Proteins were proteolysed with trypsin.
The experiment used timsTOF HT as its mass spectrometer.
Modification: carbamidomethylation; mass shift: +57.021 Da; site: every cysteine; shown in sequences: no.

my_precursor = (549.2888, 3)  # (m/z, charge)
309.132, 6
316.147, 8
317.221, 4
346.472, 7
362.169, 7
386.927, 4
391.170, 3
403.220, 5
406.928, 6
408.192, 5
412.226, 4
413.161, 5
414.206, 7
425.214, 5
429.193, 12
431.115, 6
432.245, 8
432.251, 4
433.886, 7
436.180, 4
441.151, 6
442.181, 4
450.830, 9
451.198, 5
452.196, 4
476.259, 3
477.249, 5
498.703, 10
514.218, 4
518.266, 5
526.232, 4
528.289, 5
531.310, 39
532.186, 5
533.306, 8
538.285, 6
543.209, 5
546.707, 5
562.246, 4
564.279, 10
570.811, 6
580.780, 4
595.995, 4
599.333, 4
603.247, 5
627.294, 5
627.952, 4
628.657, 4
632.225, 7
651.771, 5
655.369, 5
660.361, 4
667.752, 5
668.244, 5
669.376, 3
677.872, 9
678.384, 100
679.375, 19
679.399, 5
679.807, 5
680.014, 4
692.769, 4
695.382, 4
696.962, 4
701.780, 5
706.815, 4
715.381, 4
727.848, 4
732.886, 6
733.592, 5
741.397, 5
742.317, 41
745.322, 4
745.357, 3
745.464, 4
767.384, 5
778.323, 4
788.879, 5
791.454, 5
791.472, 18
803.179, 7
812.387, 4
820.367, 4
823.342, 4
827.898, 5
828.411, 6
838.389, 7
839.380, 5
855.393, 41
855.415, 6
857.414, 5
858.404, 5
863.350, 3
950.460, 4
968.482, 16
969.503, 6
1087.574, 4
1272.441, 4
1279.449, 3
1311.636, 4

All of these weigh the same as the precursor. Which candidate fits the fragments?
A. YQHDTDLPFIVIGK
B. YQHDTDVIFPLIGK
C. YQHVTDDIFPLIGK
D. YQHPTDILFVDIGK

Answer: D, YQHPTDILFVDIGK. b and y ions that find a matching peak: 3 for A, 3 for B, 3 for C and 12 for D.

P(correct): 0.99
Annotated peaks:
ion	m/z
y3 +IGK	317.221
y4 +D	432.245
y5 +V	531.310
y6 +F	678.384
y7 +L	791.472
y12++	677.872
b3 +YQH	429.193
b4 +P	526.232
b5 +T	627.294
b6 +D	742.317
b7 +I	855.393
b8 +L	968.482
y6-H2O	660.361
y13-H2O++	732.886
b7-NH3	838.389
b8-H2O	950.460
b11-H2O	1311.636
int FVD	362.169